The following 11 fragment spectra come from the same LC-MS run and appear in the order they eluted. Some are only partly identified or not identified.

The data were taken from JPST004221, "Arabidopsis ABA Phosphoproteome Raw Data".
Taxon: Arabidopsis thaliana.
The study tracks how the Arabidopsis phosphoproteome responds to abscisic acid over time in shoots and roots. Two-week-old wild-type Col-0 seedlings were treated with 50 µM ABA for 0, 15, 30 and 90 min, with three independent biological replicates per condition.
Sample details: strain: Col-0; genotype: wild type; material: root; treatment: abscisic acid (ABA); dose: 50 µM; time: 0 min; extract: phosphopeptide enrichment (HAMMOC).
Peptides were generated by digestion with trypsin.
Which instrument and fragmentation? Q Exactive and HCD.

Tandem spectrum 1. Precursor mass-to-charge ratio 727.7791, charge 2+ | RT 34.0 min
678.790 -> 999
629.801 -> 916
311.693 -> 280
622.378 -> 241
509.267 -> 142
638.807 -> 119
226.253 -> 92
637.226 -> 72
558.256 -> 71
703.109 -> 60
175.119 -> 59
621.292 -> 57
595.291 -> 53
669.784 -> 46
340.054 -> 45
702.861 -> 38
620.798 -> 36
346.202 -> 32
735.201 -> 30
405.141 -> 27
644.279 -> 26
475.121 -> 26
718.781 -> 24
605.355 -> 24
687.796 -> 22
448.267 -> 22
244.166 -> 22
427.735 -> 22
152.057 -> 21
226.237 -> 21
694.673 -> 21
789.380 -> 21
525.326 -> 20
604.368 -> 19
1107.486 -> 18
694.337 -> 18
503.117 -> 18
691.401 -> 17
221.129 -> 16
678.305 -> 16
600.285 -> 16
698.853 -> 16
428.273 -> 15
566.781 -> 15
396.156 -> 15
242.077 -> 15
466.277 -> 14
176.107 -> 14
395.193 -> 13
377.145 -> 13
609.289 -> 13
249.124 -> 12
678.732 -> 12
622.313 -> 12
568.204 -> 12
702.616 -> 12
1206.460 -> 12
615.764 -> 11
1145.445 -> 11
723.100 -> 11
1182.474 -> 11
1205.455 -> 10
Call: S(+79.97)GDYYS(+79.97)PPPRR, probability 0.99
Neutral mass: 1453.544 Da
Interpreted peaks:
175.119 → y1
242.077 → b3-H3PO4
311.693 → y5^2+
340.054 → b3
346.202 → y6-H3PO4^2+
395.193 → y6^2+
405.141 → b4-H3PO4
427.735 → y7-H3PO4^2+
428.273 → y3
448.267 → internal-PPPR
475.121 → a4
503.117 → b4
509.267 → y8-H3PO4^2+
525.326 → y4
558.256 → y8^2+
566.781 → y9-H3PO4^2+
568.204 → b5-H3PO4
595.291 → y10-H3PO4^2+
605.355 → y5-NH3
615.764 → y9^2+
622.378 → y5
644.279 → y10^2+
678.790 → p-H3PO4^2+
691.401 → y6-H3PO4
735.201 → b6-H3PO4
789.380 → y6

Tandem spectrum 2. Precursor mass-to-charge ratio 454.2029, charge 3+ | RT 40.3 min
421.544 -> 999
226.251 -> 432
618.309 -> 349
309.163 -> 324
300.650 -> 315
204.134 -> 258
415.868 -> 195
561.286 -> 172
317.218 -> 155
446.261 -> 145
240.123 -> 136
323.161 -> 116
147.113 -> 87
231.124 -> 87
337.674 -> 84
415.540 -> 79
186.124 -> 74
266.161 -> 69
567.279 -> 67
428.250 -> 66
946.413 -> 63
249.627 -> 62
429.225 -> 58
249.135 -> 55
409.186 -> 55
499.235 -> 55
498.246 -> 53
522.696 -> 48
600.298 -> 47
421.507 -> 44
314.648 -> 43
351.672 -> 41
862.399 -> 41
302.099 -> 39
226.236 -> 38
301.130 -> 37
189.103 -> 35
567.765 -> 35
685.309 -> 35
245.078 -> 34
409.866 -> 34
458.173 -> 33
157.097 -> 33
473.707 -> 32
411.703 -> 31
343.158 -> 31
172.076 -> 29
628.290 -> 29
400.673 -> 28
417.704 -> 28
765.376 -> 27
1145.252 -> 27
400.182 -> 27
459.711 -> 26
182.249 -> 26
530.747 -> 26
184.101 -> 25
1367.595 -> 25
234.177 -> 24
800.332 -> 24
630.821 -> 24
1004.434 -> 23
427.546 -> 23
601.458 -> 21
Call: KHYS(+79.97)FGDELGK, probability 0.99
Neutral mass: 1359.587 Da
Interpreted peaks:
147.113 → y1
186.124 → y2-H2O
204.134 → y2
245.078 → internal-DE
249.135 → b2-NH3
249.627 → b4-H3PO4^2+
266.161 → b2
300.650 → y6-H2O^2+
301.130 → internal-HY
302.099 → internal-GDE
317.218 → y3
323.161 → b5-H3PO4^2+
351.672 → b6-H3PO4^2+
409.186 → b7-H3PO4^2+
417.704 → y8-H3PO4^2+
421.544 → p-H3PO4^3+
428.250 → y4-H2O
429.225 → b3
446.261 → y4
458.173 → b7^2+
473.707 → b8-H3PO4^2+
498.246 → b4-H3PO4
499.235 → y9-H3PO4^2+
522.696 → b8^2+
561.286 → y5
567.765 → y10-H3PO4^2+
600.298 → y6-H2O
618.309 → y6
765.376 → y7
946.413 → b8-H3PO4

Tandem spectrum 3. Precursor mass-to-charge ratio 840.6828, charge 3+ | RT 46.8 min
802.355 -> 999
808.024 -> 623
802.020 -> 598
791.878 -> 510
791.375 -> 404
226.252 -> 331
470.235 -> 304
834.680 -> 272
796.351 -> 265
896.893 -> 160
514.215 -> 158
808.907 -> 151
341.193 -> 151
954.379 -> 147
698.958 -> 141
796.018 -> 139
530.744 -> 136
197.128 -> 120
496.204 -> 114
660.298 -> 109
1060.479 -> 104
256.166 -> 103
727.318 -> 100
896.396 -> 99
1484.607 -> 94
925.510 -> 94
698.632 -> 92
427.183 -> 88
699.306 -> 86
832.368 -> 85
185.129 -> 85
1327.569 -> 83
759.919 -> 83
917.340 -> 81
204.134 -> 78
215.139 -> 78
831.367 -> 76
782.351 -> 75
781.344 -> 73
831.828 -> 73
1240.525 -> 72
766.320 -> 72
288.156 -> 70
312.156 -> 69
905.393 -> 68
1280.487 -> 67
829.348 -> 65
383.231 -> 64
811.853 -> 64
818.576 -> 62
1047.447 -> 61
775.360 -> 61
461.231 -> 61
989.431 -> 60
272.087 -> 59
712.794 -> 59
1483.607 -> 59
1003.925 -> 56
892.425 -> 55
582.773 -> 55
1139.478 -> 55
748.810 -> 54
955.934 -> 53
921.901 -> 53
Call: (-17.03)-QISDSVTEHMESSS(+79.97)PSGNKDHGK, probability 0.50; else (-17.03)-QISDSVTEHMESS(+79.97)SPSGNKDHGK, probability 0.15; else (-17.03)-QISDSVTEHMES(+79.97)SSPSGNKDHGK, probability 0.10; else (-17.03)-QISDSVTEHMESSSPS(+79.97)GNKDHGK, probability 0.10
Neutral mass: 2519.027 Da
Interpreted peaks under the best match:
197.128 → a2
204.134 → y2
288.156 → internal-SVT
312.156 → b3
341.193 → y3
427.183 → b4
461.231 → y9-H2O^2+
470.235 → y9^2+
496.204 → b5-H2O
514.215 → b5
808.024 → p-H3PO4^3+
834.680 → p-H2O^3+
905.393 → y17-H3PO4^2+
954.379 → y17^2+
1003.925 → y18^2+
1047.447 → y19^2+
1139.478 → y21-H2O^2+
1240.525 → b11
1327.569 → b12
1483.607 → b14-H3PO4
1484.607 → b14-H3PO4 iso1

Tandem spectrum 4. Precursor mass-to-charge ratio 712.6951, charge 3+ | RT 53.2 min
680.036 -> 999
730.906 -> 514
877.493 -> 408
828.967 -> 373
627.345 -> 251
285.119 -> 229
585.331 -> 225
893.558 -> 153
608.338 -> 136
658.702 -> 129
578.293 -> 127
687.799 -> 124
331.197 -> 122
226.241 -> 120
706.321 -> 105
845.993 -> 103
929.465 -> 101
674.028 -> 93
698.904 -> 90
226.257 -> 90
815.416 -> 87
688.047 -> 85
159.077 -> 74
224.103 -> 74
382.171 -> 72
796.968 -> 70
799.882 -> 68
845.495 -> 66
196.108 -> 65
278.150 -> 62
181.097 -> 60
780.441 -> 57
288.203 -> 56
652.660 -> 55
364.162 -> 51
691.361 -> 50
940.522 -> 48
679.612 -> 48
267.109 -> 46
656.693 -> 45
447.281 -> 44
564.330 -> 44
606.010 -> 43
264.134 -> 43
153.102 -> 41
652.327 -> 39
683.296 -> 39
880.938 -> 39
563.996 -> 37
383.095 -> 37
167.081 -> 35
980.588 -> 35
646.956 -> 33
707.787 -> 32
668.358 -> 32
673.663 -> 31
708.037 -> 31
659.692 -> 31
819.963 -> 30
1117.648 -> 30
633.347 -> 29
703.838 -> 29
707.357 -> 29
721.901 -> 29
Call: ASGS(+79.97)PPVPVM(+15.99)HSPPRPVTVK, probability 0.90
Neutral mass: 2135.063 Da
Interpreted peaks:
159.077 → b2
285.119 → b4-H3PO4
382.171 → b5-H3PO4
383.095 → b4
447.281 → y8^2+
578.293 → b7-H3PO4
680.036 → p-H3PO4^3+
691.361 → p-CH4SO^3+
698.904 → y13-CH4SO^2+
721.901 → y13-H2O^2+
730.906 → y13^2+
780.441 → y14^2+
796.968 → y15-CH4SO^2+
819.963 → y15-H2O^2+
828.967 → y15^2+
845.495 → y16-CH4SO^2+
845.993 → y16-CH4SO^2+ iso1
877.493 → y16^2+
893.558 → y8
940.522 → y18-H3PO4^2+
980.588 → y9
1117.648 → y10

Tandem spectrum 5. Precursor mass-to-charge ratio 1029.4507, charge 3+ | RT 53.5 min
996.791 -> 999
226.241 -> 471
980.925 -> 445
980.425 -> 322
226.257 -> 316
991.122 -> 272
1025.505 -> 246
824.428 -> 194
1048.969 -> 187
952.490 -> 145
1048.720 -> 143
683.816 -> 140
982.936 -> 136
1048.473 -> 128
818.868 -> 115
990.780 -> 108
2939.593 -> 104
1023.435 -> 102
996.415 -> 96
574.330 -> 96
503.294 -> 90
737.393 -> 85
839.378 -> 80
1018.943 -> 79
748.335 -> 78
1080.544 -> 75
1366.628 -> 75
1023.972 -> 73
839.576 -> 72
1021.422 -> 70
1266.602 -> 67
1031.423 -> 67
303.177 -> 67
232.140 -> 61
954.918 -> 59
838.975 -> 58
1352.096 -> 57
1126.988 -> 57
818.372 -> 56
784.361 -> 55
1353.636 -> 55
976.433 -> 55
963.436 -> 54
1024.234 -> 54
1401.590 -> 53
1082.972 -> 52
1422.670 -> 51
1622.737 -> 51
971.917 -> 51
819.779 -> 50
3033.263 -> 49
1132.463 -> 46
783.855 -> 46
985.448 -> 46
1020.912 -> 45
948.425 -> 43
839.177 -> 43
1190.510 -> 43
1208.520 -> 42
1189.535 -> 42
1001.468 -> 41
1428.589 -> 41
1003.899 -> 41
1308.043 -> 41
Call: TALSTHREEPEDEAS(+79.97)SGEQQSYASLAGR, probability 0.95
Neutral mass: 3085.330 Da
Interpreted peaks:
232.140 → y2
303.177 → y3
503.294 → y5
574.330 → y6
683.816 → b12^2+
737.393 → y7
748.335 → b13^2+
783.855 → b14^2+
784.361 → b14^2+ iso1
818.372 → b15-H3PO4^2+
824.428 → y8
952.490 → y9
954.918 → b18-H3PO4^2+
996.791 → p-H3PO4^3+
1003.899 → b18^2+
1018.943 → b19-H3PO4^2+
1025.505 → b9
1031.423 → y19^2+
1080.544 → y10
1082.972 → b20-H3PO4^2+
1189.535 → y22-H3PO4^2+
1266.602 → y12
1352.096 → y25-H3PO4^2+
1353.636 → y13
1366.628 → b12
1422.670 → y14-H3PO4
1622.737 → y16-H3PO4

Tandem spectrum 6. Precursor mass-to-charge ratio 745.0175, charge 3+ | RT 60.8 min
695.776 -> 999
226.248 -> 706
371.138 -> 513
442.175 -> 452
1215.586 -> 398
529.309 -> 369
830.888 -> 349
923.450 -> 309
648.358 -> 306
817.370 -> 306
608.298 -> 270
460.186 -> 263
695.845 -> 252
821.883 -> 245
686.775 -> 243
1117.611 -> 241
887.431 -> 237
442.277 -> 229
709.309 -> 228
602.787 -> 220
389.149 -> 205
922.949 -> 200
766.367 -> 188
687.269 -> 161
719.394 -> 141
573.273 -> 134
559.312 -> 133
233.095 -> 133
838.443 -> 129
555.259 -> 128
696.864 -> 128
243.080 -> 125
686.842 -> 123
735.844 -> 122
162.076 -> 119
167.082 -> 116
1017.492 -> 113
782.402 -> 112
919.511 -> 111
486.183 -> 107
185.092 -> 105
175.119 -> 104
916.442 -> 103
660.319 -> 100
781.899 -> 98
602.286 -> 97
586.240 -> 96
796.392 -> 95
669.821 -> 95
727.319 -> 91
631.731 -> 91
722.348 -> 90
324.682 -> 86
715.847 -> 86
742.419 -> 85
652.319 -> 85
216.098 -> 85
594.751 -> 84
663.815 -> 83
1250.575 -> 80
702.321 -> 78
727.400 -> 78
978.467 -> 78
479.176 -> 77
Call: EMQAIETSQPTTVAPAVHS(+79.97)R, probability 0.99
Neutral mass: 2232.031 Da
Interpreted peaks:
175.119 → y1
216.098 → internal-SQ
233.095 → a2
243.080 → b2-H2O
324.682 → y6-H3PO4^2+
371.138 → b3-H2O
389.149 → b3
442.175 → b4-H2O
460.186 → b4
479.176 → y3
555.259 → b5-H2O
559.312 → y11-H3PO4^2+
573.273 → b5
608.298 → y11^2+
648.358 → y6-H3PO4
663.815 → y12-NH3^2+
715.847 → y13^2+
719.394 → y7-H3PO4
766.367 → y14^2+
781.899 → y15-H3PO4^2+
782.402 → y15-H3PO4^2+ iso1
817.370 → y7
821.883 → y15-H2O^2+
830.888 → y15^2+
838.443 → y16-H3PO4^2+
887.431 → y16^2+
916.442 → y8
919.511 → y9-H3PO4
922.949 → y17^2+
923.450 → y17^2+ iso1
978.467 → y18-NH3^2+
1017.492 → y9
1117.611 → y11-H3PO4
1215.586 → y11

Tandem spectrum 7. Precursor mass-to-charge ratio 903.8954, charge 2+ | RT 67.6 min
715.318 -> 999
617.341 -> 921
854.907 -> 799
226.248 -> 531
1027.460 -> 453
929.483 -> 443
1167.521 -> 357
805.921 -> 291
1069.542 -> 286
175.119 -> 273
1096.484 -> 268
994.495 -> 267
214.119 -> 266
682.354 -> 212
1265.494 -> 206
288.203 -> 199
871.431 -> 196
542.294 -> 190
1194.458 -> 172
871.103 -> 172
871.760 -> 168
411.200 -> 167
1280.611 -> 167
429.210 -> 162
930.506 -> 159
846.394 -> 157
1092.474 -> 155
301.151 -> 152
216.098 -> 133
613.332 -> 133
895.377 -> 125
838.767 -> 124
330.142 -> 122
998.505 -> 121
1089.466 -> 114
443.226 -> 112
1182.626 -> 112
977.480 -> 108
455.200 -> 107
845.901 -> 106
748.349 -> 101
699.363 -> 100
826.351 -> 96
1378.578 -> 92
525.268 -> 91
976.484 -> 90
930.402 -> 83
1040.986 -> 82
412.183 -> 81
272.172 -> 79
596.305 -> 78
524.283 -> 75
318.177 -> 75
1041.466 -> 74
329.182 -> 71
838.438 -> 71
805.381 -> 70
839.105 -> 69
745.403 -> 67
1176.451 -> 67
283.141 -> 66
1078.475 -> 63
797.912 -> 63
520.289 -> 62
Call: VNSQLAS(+79.97)PSQPYS(+79.97)LR, probability 0.99
Neutral mass: 1805.776 Da
Interpreted peaks:
175.119 → y1
214.119 → b2
216.098 → internal-SQ
283.141 → b3-H2O
288.203 → y2
301.151 → b3
329.182 → internal-SQL
330.142 → internal-NSQ
411.200 → b4-H2O
412.183 → b4-NH3
429.210 → b4
443.226 → internal-NSQL
455.200 → y3
520.289 → y4-H3PO4
524.283 → b5-H2O
525.268 → b5-NH3
542.294 → b5
596.305 → b6-NH3
613.332 → b6
617.341 → y5-H3PO4
682.354 → b7-H3PO4
715.318 → y5
745.403 → y6-H3PO4
748.349 → y13-H3PO4^2+
826.351 → y6-NH3
854.907 → p-H3PO4^2+
895.377 → p-NH3^2+
929.483 → y8-H3PO4
930.402 → y7
994.495 → b10-H3PO4
1027.460 → y8
1092.474 → b10
1096.484 → y9-H3PO4
1167.521 → y10-H3PO4
1176.451 → y9-H2O
1194.458 → y9
1265.494 → y10
1280.611 → y11-H3PO4
1378.578 → y11

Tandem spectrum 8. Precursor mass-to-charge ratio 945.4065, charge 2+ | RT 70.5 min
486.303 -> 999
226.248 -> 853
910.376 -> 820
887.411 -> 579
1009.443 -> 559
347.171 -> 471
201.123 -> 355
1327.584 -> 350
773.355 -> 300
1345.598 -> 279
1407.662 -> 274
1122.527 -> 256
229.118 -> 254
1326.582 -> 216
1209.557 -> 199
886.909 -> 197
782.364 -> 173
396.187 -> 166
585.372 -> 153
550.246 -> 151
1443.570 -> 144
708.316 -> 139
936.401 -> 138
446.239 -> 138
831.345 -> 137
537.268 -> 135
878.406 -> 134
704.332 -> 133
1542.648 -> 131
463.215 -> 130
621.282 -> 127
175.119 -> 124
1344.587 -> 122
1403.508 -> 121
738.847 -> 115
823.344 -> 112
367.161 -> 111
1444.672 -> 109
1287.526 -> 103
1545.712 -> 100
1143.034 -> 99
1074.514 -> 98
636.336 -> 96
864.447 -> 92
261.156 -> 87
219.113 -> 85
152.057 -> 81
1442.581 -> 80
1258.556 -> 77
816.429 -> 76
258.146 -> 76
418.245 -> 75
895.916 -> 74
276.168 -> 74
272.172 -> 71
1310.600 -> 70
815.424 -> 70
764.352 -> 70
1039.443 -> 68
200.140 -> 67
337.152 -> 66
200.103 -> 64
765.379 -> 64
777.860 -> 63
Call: DISS(+79.97)PTSLVSDSASSDNK, probability 0.98
Neutral mass: 1888.798 Da
Interpreted peaks:
201.123 → a2
229.118 → b2
261.156 → y2
463.215 → y4
550.246 → y5
621.282 → y6
704.332 → y14^2+
708.316 → y7
738.847 → y15-H3PO4^2+
782.364 → y16-H3PO4^2+
823.344 → y8
831.345 → y16^2+
910.376 → y9
936.401 → p-H2O^2+
1009.443 → y10
1122.527 → y11
1209.557 → y12
1310.600 → y13
1407.662 → y14

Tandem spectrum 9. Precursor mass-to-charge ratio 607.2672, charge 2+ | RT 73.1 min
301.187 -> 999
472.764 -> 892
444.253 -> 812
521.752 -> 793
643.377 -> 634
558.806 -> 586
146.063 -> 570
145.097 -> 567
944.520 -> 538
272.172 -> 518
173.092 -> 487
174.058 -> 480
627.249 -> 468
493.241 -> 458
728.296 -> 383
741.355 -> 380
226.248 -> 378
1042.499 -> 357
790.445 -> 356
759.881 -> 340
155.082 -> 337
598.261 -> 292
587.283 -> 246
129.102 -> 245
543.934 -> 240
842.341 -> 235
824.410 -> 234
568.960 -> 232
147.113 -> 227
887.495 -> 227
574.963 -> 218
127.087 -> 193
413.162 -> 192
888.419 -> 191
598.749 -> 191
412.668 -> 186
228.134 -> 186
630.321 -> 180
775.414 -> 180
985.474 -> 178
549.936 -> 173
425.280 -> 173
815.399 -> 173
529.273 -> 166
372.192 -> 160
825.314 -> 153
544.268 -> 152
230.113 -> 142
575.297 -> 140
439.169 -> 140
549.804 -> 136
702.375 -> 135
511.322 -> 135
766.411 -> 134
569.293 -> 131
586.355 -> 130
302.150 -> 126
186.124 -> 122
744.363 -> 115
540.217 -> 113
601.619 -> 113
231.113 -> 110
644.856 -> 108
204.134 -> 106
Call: (-17.03)-QFLNTSTS(+79.97)PR, probability 0.98
Neutral mass: 1212.520 Da
Interpreted peaks:
231.113 → a2
272.172 → y2
372.192 → b3
412.668 → y7-H2O^2+
413.162 → y7-NH3^2+
439.169 → y3
529.273 → y5-H3PO4
540.217 → y4
587.283 → b5
598.261 → p-H2O^2+
598.749 → p-NH3^2+
627.249 → y5
630.321 → y6-H3PO4
728.296 → y6
744.363 → y7-H3PO4
825.314 → y7-NH3
842.341 → y7

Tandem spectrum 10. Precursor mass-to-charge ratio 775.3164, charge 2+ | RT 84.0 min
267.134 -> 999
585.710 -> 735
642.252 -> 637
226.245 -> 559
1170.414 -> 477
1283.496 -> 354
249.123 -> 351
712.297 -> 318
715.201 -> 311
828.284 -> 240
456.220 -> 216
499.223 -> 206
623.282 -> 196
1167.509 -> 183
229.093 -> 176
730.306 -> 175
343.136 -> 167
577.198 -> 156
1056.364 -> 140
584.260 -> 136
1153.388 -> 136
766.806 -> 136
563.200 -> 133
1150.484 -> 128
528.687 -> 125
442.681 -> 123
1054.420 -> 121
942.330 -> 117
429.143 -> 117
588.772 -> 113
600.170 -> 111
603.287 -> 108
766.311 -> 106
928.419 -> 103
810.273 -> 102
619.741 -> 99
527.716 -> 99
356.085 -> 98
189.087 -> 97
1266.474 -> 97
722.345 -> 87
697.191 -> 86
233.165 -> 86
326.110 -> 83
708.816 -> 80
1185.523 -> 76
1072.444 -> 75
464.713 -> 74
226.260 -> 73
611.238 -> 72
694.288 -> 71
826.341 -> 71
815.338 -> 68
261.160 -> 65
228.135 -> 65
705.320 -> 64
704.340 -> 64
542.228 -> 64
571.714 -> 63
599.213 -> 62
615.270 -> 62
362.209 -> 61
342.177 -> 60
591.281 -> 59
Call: TSS(+79.97)PM(+15.99)DINNNLFT, probability 0.90; else T(+79.97)SSPM(+15.99)DINNNLFT, probability 0.05
Neutral mass: 1548.618 Da
Interpreted peaks under the best match:
189.087 → b2
228.135 → internal-IN
229.093 → internal-NN
233.165 → internal-LF-CO
249.123 → y2-H2O
261.160 → internal-LF
267.134 → y2
342.177 → internal-INN
343.136 → internal-NNN
356.085 → b3
362.209 → y3-H2O
456.220 → internal-INNN
591.281 → y5-NH3
600.170 → b5
697.191 → b6-H2O
704.340 → y6-H2O
705.320 → y6-NH3
715.201 → b6
722.345 → y6
730.306 → b7-H3PO4
766.311 → p-H2O^2+
766.806 → p-NH3^2+
810.273 → b7-H2O
828.284 → b7
942.330 → b8
1056.364 → b9
1072.444 → b10-H3PO4
1153.388 → b10-NH3
1170.414 → b10
1185.523 → b11-H3PO4
1266.474 → b11-NH3
1283.496 → b11

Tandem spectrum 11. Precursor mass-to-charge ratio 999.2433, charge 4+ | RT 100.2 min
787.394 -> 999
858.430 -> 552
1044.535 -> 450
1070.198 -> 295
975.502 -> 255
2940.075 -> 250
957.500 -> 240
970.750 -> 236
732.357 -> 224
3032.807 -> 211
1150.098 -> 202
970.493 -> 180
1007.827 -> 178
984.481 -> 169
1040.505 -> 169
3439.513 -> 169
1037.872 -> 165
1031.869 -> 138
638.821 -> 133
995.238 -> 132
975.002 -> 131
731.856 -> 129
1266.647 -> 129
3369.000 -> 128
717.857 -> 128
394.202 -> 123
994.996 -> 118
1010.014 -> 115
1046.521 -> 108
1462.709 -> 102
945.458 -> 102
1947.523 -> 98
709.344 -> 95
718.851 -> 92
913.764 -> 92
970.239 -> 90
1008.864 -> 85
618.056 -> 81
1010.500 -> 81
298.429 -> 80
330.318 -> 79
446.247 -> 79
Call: VSANHQAPVKDEWPSIEKPLAPSTS(+79.97)SLSVAPAESEVR, probability 0.15; else VSANHQAPVKDEWPSIEKPLAPS(+79.97)TSSLSVAPAESEVR, probability 0.15; else VSANHQAPVKDEWPSIEKPLAPSTSS(+79.97)LSVAPAESEVR, probability 0.10; else VSANHQAPVKDEWPSIEKPLAPST(+79.97)SSLSVAPAESEVR, probability 0.05; else anything else, probability 0.55
Neutral mass: 3992.944 Da
Interpreted peaks under the best match:
394.202 → y7^2+
638.821 → b12^2+
731.856 → b13^2+
732.357 → b13^2+ iso1
787.394 → y7
858.430 → y8
957.500 → y9
994.996 → p-NH3^4+
995.238 → p-NH3^4+ iso1
1044.535 → y10
1266.647 → y24^2+
1462.709 → b13